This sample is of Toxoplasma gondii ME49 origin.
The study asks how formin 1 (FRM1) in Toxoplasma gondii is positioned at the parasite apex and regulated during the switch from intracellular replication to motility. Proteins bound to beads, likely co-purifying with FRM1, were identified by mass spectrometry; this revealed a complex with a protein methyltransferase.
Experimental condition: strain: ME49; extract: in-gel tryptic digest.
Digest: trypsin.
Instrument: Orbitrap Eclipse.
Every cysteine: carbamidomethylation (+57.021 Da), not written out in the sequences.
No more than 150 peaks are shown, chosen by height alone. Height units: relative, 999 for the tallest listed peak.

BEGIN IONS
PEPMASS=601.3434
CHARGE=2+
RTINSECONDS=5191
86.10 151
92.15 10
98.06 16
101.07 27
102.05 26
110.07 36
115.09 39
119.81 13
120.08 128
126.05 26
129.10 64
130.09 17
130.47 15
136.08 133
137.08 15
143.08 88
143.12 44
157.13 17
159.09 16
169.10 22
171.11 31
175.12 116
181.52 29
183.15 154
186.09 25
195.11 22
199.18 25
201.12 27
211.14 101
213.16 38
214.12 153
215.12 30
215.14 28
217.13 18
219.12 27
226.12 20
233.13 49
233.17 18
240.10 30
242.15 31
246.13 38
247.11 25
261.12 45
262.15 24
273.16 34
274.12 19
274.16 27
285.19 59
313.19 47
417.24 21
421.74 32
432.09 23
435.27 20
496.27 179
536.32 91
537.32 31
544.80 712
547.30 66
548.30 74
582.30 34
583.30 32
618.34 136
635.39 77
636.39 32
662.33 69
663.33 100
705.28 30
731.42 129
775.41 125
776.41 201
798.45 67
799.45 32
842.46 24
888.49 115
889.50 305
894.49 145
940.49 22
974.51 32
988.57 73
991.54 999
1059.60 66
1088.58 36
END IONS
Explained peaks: 175.12 y1 +R, 618.34 y5, 731.42 y6 +I, 894.49 y7 +Y, 991.54 y8 +P, 496.27 y8^2, 1088.58 y9 +P, 544.80 y9^2, 211.14 b2 +LP, 974.51 y8-NH3, 183.15 a2, 143.12 internal IG-CO, 171.11 internal IG, 233.13 internal PY-CO, 246.13 internal CL-CO, 261.12 internal PY, 274.12 internal CL, 86.10 imm L/I, 136.08 imm Y, 137.08 imm Y M+1
Suggested sequence: LPPYIGCLLR
Assignment confidence: 0.99
Formula: C56H92N14O13S; Calculated mass: 1200.6689 Da; Precursor error: +2.8 ppm; Matched intensity: 52%; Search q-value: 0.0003; Protein match: Cysteine repeat modular protein B (TGRH88_015880, A0A7J6KC99)